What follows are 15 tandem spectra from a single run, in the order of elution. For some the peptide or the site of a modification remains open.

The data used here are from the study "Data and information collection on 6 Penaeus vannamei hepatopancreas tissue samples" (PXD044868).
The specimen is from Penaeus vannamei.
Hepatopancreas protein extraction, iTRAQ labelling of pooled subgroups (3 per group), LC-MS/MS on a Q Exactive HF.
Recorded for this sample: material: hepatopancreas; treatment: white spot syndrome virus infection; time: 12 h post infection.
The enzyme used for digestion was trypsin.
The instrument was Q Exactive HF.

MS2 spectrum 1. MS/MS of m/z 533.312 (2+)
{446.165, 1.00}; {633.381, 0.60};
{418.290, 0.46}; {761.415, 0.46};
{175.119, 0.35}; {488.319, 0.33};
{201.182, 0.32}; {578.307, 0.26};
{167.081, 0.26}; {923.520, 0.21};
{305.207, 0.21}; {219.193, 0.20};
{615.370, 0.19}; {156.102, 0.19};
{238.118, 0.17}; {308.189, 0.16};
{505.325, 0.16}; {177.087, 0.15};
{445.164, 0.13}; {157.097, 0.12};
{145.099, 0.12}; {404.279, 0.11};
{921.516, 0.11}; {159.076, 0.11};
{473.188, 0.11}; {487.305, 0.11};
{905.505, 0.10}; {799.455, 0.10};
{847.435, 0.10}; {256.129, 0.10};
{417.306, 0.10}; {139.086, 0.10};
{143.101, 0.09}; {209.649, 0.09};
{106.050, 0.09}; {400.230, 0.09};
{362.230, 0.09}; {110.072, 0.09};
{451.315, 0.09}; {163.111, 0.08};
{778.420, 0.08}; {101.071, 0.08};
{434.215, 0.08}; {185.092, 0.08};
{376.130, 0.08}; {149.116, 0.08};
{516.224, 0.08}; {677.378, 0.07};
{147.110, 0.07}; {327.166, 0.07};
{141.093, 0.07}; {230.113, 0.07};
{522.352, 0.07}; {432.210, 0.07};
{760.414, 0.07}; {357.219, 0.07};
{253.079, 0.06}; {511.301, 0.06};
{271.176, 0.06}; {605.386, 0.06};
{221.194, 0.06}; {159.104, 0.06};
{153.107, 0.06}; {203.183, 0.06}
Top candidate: (itraq8)-GTDVTLR 65%
Ion assignments: 175.119 y_1, 271.176 y_2-17, 362.230 b_1, 488.319 y_4, 578.307 b_3, 677.378 b_4, 760.414 b_5-18, 778.420 b_5

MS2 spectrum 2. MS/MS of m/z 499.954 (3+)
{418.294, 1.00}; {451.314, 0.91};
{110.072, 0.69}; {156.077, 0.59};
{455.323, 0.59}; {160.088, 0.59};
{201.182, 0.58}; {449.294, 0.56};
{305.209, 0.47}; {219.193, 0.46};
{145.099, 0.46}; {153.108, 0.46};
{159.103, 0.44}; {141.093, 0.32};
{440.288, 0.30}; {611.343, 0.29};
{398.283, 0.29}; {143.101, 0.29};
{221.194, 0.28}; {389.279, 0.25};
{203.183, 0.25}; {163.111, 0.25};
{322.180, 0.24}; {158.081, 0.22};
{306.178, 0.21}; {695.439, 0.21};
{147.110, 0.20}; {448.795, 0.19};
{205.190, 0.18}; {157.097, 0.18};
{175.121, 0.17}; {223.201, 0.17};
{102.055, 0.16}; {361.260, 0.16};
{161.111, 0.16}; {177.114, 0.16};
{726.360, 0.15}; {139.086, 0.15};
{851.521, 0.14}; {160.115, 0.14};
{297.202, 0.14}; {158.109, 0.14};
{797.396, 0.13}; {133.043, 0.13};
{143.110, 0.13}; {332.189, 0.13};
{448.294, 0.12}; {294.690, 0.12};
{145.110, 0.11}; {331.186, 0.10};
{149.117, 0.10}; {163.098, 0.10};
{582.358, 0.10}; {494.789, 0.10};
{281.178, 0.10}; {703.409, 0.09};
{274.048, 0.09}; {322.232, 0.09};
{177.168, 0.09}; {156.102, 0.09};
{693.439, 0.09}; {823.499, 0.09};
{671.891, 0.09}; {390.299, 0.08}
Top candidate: (itraq8)-YEEALK(itraq8)H 45%
Ion assignments: 102.055 immonium E, 110.072 immonium H, 156.077 y_1, 294.690 y_2^2, 305.209 whole tag, 671.891 b_6^2, 726.360 b_3, 797.396 b_4

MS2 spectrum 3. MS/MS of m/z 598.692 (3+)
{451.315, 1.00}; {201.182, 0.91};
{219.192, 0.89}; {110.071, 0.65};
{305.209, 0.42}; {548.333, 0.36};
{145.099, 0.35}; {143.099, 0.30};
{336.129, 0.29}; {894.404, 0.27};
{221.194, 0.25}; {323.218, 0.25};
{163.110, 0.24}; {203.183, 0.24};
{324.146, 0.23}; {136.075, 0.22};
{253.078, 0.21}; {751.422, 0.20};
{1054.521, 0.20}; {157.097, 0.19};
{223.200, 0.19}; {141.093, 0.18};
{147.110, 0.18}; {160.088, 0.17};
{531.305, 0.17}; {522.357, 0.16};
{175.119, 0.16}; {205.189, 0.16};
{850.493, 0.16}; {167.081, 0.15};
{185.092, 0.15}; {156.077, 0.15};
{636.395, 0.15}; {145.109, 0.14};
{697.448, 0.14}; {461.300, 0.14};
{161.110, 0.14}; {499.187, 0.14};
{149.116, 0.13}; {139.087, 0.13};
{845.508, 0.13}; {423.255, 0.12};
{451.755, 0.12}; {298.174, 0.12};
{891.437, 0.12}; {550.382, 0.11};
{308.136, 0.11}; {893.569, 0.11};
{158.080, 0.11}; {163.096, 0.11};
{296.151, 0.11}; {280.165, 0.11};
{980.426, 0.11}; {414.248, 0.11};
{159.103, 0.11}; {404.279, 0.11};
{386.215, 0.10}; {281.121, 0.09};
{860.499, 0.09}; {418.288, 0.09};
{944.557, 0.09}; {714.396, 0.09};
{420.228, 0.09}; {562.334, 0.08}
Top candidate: DK(itraq8)PSLVVDNAK(itraq8) 99%
Ion assignments: 280.165 int PSL-18, 298.174 int PSL, 414.248 b_5-18^2, 423.255 b_5^2, 451.315 y_1, 522.357 y_2, 531.305 b_2-17, 548.333 b_2, 636.395 y_3, 751.422 y_4, 845.508 b_5, 850.493 y_5

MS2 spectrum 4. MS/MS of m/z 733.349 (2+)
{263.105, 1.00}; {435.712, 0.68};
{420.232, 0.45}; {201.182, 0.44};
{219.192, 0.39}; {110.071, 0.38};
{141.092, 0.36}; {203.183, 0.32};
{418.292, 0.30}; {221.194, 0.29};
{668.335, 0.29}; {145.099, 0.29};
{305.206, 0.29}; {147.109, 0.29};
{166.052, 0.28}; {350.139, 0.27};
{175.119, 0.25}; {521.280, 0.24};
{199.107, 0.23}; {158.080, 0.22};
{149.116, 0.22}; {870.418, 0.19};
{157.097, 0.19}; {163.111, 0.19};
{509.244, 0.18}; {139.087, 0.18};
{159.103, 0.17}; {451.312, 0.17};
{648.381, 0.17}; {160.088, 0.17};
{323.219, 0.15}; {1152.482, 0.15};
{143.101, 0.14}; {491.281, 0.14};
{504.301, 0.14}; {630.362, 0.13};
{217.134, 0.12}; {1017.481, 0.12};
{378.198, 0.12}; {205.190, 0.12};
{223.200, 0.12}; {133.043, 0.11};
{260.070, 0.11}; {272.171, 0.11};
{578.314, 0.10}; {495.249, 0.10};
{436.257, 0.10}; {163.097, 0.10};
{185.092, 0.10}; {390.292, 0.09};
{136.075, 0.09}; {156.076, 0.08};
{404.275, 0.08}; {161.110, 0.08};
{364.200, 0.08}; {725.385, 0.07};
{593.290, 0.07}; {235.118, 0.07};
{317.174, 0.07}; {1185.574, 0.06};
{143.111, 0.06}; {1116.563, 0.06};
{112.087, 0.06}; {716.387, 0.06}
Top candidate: (itraq8)-DTPHDFVSPM(ox) 95%
Ion assignments: 110.071 immonium H, 166.052 y_1, 199.107 y_2-64, 263.105 y_2, 350.139 y_3, 420.232 b_1, 435.712 b_5^2, 509.244 b_6^2, 521.280 b_2, 593.290 b_8-18^2, 870.418 b_5, 1017.481 b_6, 1116.563 b_7, 1185.574 b_8-18

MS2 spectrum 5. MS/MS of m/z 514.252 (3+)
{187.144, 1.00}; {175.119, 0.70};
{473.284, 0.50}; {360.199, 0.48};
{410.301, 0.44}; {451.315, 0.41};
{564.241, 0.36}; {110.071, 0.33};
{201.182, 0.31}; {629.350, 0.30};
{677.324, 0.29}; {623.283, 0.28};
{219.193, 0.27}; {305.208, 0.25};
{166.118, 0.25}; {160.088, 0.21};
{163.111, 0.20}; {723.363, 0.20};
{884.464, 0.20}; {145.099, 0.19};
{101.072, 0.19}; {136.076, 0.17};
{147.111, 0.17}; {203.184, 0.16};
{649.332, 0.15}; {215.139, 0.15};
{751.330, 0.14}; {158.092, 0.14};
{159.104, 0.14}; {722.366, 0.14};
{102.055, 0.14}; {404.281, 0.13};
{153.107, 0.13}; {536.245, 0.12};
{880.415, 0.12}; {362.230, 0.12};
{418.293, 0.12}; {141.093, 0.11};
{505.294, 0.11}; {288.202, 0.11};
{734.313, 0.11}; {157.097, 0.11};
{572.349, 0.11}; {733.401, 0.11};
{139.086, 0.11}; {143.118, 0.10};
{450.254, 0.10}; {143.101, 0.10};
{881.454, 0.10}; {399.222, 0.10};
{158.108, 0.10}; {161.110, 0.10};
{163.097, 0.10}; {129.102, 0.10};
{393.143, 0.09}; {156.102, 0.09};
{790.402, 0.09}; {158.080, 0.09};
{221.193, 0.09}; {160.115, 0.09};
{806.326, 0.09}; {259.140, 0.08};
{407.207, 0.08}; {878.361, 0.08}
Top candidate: RDYELLQSEMTR 99%
Ion assignments: 101.072 immonium Q, 102.055 immonium E, 136.076 immonium Y, 158.092 y_1-17, 175.119 y_1, 259.140 y_2-17, 407.207 y_3, 536.245 y_4, 564.241 b_4, 623.283 y_5, 649.332 a_5, 677.324 b_5, 734.313 y_6-17, 751.330 y_6, 790.402 b_6

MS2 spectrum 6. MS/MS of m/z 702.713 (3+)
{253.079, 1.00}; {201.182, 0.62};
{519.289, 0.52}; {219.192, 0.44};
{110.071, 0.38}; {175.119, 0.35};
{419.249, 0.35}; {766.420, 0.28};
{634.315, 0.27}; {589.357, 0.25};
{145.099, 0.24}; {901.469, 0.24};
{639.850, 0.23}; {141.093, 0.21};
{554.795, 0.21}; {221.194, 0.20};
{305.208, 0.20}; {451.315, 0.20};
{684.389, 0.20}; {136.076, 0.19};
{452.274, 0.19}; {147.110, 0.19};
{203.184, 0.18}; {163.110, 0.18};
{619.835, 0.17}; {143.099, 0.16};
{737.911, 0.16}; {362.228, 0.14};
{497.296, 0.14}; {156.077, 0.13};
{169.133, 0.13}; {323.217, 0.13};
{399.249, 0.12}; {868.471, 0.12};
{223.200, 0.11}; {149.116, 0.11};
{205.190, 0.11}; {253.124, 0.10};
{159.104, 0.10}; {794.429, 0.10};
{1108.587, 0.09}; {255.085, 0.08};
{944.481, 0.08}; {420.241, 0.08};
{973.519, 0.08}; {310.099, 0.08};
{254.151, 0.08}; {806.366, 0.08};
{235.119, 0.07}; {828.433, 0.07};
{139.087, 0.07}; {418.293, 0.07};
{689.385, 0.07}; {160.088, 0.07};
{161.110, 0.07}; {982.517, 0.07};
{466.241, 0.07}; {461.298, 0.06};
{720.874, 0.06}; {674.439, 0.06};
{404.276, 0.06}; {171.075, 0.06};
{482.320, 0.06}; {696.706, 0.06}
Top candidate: (itraq8)-FTSLDK(itraq8)GDN(deam)GSLSR 85%
Ion assignments: 175.119 y_1, 519.289 y_5, 619.835 y_9^2, 634.315 y_6, 696.706 parent-18^3, 794.429 b_9^2, 806.366 y_8, 868.471 b_5

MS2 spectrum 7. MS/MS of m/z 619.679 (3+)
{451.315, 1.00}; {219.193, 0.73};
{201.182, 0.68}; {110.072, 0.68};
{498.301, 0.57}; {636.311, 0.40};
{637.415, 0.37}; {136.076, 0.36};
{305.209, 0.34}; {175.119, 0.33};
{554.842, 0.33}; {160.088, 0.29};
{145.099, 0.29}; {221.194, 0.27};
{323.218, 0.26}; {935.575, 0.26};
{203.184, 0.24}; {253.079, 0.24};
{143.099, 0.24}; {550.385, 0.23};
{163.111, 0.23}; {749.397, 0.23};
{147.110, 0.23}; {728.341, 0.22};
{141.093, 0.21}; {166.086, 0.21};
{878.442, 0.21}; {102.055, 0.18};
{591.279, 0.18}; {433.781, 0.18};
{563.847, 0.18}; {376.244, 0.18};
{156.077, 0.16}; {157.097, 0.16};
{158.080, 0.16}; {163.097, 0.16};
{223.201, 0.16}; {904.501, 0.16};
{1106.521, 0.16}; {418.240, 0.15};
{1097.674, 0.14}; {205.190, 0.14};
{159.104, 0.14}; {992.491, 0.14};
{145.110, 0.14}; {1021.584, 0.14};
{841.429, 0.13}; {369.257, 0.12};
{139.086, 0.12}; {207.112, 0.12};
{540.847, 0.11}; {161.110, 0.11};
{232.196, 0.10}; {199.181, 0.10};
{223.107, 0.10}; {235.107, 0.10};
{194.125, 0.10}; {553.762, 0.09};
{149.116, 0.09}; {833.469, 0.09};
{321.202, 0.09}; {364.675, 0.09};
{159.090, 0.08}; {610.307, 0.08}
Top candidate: (itraq8)-SEDIENNLSVK(itraq8) via the M+1 peak 99%
Ion assignments: 102.055 immonium E, 305.209 whole tag, 451.315 y_1, 550.385 y_2, 636.311 b_3, 637.415 y_3, 749.397 b_4, 878.442 b_5, 992.491 b_6, 1106.521 b_7

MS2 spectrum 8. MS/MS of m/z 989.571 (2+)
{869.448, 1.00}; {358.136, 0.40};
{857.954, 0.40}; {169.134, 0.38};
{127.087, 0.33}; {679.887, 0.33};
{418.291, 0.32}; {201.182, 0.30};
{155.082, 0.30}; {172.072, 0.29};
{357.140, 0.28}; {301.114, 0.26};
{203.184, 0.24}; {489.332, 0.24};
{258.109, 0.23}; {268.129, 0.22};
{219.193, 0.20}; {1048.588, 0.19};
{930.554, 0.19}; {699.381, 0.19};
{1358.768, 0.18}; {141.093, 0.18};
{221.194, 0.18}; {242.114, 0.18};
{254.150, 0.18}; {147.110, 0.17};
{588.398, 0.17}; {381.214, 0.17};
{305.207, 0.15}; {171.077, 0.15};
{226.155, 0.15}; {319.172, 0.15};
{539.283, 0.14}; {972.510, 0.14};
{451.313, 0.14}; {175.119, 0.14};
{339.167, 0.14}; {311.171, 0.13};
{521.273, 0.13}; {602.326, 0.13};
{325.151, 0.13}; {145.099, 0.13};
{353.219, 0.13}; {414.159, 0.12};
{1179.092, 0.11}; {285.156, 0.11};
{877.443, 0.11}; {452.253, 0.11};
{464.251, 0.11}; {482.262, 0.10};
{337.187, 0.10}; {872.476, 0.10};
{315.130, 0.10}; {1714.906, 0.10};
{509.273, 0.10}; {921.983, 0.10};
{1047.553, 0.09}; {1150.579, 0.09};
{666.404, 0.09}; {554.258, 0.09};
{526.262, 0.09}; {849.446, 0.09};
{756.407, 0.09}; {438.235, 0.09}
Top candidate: (itraq8)-LAVGVADPDAVSGAK(itraq8) 70%
Ion assignments: 418.291 b_1, 451.313 y_1, 489.332 b_2, 588.398 b_3, 666.404 y_4, 930.554 b_7, 1048.588 y_8

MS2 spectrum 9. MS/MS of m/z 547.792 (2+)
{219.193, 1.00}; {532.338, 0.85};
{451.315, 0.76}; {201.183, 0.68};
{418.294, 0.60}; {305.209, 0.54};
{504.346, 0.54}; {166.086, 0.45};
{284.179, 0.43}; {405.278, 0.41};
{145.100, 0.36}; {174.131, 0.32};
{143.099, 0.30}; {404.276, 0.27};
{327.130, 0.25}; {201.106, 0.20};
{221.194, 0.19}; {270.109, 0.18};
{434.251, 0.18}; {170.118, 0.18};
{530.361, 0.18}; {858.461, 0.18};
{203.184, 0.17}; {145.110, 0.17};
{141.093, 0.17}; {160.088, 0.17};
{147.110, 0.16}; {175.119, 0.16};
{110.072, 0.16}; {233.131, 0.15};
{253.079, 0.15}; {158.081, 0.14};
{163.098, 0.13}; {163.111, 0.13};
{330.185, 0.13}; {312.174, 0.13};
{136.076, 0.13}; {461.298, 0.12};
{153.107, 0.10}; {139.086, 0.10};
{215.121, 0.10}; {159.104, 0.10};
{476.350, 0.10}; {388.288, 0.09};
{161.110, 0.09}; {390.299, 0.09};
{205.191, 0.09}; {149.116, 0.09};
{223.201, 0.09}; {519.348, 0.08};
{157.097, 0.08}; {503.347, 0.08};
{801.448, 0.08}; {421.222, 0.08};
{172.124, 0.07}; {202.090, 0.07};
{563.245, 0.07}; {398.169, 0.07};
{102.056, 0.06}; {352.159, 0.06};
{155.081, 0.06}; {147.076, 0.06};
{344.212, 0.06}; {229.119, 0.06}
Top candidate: (itraq8)-LNPGDGAF 95%
Ion assignments: 166.086 y_1, 270.109 int PGD, 327.130 int PGDG, 390.299 a_1, 398.169 int PGDGA, 418.294 b_1, 504.346 a_2, 532.338 b_2, 563.245 y_6, 801.448 b_5, 858.461 b_6

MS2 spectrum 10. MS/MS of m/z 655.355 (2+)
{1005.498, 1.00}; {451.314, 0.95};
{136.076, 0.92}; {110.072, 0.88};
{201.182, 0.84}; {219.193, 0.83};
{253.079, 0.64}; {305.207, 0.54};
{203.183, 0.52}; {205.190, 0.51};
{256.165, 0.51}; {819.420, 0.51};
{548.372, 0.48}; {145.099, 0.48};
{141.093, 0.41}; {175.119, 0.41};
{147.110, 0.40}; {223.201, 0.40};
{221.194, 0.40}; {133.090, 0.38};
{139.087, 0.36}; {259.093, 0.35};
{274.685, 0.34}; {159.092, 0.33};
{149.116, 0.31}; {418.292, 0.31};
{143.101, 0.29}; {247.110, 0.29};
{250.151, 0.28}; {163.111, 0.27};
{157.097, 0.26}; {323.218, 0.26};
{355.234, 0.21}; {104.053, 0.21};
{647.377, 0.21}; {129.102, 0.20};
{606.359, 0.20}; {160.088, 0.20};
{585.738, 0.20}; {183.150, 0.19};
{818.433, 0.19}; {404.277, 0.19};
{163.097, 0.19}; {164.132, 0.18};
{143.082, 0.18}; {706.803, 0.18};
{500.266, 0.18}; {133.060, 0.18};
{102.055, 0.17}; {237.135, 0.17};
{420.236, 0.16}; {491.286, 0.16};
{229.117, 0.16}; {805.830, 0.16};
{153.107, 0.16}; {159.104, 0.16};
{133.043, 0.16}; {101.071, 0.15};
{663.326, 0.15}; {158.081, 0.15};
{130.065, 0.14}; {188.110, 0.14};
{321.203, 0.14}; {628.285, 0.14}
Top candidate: (itraq8)-WGVYPRPM 35%
Ion assignments: 104.053 immonium M, 136.076 immonium Y, 159.092 immonium W, 247.110 y_2, 491.286 b_1, 500.266 y_4, 647.377 b_3, 663.326 y_5, 819.420 y_7

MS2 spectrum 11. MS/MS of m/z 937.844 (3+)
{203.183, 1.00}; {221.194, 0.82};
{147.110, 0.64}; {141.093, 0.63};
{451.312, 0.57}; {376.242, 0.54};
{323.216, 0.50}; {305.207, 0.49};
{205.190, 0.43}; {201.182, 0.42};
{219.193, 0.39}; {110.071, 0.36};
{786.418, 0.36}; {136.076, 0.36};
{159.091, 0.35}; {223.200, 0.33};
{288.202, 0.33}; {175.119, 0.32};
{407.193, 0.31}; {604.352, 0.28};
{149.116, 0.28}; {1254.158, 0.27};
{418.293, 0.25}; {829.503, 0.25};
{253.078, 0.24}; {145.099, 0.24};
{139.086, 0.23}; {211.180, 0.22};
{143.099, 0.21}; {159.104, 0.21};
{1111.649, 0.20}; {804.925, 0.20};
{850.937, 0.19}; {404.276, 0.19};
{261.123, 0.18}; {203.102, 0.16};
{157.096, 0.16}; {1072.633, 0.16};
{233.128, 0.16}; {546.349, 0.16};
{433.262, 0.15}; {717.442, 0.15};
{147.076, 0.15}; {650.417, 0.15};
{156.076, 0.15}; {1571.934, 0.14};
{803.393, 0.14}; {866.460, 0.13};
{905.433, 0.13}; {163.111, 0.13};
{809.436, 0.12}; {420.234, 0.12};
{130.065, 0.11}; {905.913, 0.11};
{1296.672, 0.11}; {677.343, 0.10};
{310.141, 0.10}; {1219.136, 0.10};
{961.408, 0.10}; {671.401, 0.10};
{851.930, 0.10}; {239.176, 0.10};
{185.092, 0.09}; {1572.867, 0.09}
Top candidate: (itraq8)-AGLTVNVEDRPDEPPVFGYK(itraq8) 55%
Ion assignments: 136.076 immonium Y, 376.242 b_1, 433.262 b_2, 451.312 y_1, 546.349 b_3, 671.401 y_3, 786.418 b_12^2, 804.925 y_11^2, 850.937 b_13^2, 1111.649 y_7

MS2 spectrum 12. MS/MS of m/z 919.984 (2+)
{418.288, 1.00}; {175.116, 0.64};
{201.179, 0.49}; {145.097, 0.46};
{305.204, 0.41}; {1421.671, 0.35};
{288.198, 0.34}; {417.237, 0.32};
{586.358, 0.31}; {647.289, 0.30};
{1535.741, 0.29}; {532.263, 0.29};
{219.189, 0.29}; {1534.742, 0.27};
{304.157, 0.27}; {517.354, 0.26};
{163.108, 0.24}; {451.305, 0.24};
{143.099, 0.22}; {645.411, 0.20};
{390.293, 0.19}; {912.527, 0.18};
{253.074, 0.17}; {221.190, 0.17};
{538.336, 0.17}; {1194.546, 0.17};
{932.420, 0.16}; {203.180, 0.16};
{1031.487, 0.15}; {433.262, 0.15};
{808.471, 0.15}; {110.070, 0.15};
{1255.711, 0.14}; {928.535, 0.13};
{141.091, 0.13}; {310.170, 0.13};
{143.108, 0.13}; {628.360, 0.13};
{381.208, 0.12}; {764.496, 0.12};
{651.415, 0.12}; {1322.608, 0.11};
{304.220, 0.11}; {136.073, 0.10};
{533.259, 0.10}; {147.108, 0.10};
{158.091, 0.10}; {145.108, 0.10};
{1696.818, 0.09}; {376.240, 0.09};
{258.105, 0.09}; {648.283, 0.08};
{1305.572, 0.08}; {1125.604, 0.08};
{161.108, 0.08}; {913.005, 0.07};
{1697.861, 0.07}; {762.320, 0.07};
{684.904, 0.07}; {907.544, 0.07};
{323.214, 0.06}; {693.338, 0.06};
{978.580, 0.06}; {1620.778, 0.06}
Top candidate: (itraq8)-IVQYVAVDDDELR 90%
Ion assignments: 136.073 immonium Y, 158.091 y_1-17, 175.116 y_1, 288.198 y_2, 390.293 a_1, 417.237 y_3, 418.288 b_1, 517.354 b_2, 532.263 y_4, 645.411 b_3, 647.289 y_5, 762.320 y_6, 808.471 b_4, 907.544 b_5, 932.420 y_8, 978.580 b_6, 1031.487 y_9, 1194.546 y_10, 1305.572 y_11-17, 1322.608 y_11, 1421.671 y_12, 1534.742 b_11-17, 1535.741 b_11-17 13C

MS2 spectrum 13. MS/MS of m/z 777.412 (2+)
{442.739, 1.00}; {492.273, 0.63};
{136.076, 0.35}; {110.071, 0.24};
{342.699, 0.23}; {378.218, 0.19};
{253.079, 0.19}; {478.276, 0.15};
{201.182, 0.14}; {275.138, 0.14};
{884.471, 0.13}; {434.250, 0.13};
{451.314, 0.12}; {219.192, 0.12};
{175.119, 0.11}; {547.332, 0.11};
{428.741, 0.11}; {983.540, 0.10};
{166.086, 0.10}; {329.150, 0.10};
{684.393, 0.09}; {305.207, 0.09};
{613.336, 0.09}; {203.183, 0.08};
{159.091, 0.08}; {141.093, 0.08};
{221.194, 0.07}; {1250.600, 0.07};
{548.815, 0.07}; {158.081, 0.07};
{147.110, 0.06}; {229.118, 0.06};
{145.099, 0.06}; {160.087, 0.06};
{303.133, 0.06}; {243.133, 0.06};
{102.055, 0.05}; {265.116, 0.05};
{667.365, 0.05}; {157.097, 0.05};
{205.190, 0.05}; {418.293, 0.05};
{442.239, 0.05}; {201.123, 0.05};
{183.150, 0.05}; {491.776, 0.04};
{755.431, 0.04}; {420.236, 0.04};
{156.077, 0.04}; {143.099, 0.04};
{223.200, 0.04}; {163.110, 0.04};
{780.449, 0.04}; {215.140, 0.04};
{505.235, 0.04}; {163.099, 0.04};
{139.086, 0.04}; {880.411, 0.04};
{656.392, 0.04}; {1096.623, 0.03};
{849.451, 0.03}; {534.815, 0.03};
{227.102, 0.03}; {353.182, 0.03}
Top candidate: (itraq8)-ELHAEVIEYF 99%
Ion assignments: 102.055 immonium E, 110.071 immonium H, 136.076 immonium Y, 166.086 y_1, 201.123 int EV-28, 229.118 int EV, 243.133 int IE, 329.150 y_2, 434.250 b_1, 442.739 b_5^2, 492.273 b_6^2, 547.332 b_2, 548.815 b_7^2, 613.336 b_8^2, 656.392 a_3, 684.393 b_3, 755.431 b_4, 884.471 b_5, 983.540 b_6, 1096.623 b_7

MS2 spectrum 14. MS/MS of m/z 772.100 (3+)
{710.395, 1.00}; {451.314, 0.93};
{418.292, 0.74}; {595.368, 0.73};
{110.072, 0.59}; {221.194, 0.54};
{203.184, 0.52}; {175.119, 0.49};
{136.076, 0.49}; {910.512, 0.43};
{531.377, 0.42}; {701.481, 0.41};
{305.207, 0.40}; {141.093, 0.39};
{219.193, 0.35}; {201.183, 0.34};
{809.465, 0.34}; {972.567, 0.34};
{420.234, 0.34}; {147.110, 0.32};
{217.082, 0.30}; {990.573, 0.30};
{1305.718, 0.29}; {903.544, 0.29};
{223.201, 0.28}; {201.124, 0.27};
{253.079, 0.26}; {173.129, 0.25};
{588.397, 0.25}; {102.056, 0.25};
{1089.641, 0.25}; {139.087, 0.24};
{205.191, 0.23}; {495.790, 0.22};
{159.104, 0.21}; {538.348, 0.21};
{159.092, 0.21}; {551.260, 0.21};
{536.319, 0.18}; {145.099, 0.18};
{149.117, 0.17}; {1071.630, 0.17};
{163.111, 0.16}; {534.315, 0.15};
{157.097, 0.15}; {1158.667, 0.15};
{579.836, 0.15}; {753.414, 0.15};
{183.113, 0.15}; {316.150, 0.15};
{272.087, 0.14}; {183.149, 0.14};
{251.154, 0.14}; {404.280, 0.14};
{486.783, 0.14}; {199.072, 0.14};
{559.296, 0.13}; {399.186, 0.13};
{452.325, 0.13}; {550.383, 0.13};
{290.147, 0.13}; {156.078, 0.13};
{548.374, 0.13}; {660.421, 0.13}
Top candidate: (itraq8)-ILGLSDSVSEVTVDGSK(itraq8) 99%
Ion assignments: 102.056 immonium E, 316.150 int LSD, 418.292 b_1, 451.314 y_1, 531.377 b_2, 538.348 y_2, 588.397 b_3, 595.368 y_3, 701.481 b_4, 710.395 y_4, 809.465 y_5, 903.544 b_6, 910.512 y_6, 972.567 b_7-18, 990.573 b_7, 1071.630 b_8-18, 1089.641 b_8, 1158.667 b_9-18, 1305.718 b_10

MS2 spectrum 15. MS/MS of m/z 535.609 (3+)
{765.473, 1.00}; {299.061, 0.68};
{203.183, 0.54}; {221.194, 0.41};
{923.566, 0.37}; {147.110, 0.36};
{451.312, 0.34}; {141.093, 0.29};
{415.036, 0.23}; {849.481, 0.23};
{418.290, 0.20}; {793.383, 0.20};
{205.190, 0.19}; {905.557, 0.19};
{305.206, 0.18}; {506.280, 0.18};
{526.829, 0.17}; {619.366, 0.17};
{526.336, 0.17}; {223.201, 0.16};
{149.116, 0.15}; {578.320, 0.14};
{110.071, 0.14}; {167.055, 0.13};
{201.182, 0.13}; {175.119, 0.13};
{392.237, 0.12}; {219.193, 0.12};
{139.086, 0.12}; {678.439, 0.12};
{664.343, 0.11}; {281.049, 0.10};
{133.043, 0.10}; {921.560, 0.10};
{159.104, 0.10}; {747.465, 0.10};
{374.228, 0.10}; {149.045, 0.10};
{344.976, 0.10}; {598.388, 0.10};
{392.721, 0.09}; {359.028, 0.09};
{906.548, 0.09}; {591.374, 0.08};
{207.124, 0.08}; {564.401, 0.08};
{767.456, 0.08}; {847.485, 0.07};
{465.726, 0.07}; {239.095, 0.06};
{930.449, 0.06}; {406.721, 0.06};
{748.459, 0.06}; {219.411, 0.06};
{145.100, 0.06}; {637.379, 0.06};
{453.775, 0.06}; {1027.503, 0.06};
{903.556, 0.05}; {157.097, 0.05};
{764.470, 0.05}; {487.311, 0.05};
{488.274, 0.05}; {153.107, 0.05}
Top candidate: (itraq8)-LC(cam)PHEEVFNR 75%
Ion assignments: 110.071 immonium H, 133.043 immonium C(cam), 175.119 y_1, 406.721 b_4^2, 418.290 b_1, 465.726 y_7^2, 578.320 b_2, 664.343 y_5, 793.383 y_6, 930.449 y_7, 1027.503 y_8